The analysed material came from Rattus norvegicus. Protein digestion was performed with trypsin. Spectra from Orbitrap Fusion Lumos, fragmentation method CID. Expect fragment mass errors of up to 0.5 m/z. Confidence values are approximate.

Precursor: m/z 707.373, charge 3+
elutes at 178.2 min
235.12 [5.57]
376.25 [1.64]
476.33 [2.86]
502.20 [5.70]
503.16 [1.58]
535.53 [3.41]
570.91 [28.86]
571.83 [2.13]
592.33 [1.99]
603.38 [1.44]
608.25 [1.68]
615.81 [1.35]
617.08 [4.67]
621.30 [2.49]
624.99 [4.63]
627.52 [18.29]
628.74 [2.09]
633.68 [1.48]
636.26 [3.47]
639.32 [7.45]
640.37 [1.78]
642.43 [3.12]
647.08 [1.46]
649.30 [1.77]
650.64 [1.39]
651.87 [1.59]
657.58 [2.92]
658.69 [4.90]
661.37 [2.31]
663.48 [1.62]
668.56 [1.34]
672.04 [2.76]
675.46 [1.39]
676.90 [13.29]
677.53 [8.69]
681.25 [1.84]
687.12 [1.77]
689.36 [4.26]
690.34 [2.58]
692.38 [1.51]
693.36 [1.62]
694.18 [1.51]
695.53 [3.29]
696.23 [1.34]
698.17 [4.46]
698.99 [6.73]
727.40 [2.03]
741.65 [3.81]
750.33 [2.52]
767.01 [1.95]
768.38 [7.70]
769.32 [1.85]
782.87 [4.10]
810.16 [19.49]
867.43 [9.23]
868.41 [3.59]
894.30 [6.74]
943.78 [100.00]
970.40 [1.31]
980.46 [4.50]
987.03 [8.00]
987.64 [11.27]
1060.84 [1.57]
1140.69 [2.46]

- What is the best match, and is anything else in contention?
  (+229.16)-IGPTEVENALVEHPAVSE
Probability correct: 99%

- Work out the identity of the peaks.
  235.12 -> y2; 502.20 -> y5; 503.16 -> y5 iso1; 570.91 -> b9(2+); 621.30 -> y6-18; 627.52 -> b10(2+); 639.32 -> y6; 640.37 -> y6 iso1; 676.90 -> b11(2+); 727.40 -> b5; 741.65 -> b12(2+); 750.33 -> y7-18; 768.38 -> y7; 769.32 -> y7 iso1; 810.16 -> b13(2+); 867.43 -> y8; 868.41 -> y8 iso1; 943.78 -> b16(2+); 980.46 -> y9; 987.03 -> b17(2+); 1140.69 -> b9

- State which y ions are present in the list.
  y2, y5, y6, y7, y8 and y9.